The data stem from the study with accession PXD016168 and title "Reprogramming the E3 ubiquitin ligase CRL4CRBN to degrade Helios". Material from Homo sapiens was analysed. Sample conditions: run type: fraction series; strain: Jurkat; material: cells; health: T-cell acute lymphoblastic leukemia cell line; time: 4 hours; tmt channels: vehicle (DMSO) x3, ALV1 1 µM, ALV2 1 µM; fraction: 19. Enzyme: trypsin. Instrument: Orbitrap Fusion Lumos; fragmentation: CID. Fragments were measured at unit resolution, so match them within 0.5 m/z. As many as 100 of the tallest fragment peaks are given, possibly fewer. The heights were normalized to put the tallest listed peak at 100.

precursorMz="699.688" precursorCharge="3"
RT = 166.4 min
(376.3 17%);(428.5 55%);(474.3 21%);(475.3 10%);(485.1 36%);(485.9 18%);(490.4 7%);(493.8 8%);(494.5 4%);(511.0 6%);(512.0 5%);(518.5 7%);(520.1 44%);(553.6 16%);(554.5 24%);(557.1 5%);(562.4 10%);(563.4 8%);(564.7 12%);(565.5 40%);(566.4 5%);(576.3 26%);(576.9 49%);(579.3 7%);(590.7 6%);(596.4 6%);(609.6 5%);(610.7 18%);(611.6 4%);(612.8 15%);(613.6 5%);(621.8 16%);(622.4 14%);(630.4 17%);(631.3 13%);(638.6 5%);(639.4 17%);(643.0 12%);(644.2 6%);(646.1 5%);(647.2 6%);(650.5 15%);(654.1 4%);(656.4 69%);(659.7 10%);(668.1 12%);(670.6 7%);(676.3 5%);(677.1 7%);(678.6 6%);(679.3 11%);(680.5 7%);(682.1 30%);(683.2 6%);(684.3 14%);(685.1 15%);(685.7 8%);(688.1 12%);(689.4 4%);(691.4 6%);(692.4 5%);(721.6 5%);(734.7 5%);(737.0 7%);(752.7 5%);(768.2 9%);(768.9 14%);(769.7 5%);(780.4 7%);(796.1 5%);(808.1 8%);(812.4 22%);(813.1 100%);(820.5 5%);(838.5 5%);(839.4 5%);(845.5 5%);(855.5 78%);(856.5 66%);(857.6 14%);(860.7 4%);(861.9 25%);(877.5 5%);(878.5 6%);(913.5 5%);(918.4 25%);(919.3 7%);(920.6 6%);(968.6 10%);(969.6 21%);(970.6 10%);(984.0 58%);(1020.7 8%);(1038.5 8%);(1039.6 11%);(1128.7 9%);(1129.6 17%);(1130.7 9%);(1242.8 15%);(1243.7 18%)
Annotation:
y4	474.3
y5 +R	630.4
y7 +PQ	855.5
y7++	428.5
y8 +L	968.6
y8++	485.1
y9 +C[Carbamidomethyl]	1128.7
y11++ +NL	678.6
b3 +[TMT6plex]-DAY	579.3
b6 +YNL	969.6
b7 +C[Carbamidomethyl]	1129.6
b7++	565.5
b8 +L	1242.8
b11++ +PQR	812.4
b5-NH3	839.4
b8++ or y10++	621.8
b6 iso1	970.6
b7 iso1	1130.7
Sequence: [TMT6plex]-DAYYNLC[Carbamidomethyl]LPQRPNMI
Confidence in the match: 0.99
PTMs: a TMT 6/10/11-plex tag on the N-terminus and carbamidomethylation on C7 | Chemical formula: C90[13C]4H146N23[15N]O26S2 | Theoretical neutral mass: 2096.0386 Da | Intensity explained: 26% | Bonds covered: 7 of 14 | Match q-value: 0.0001 | Organism: Homo sapiens | Observed mass: 2096.042 Da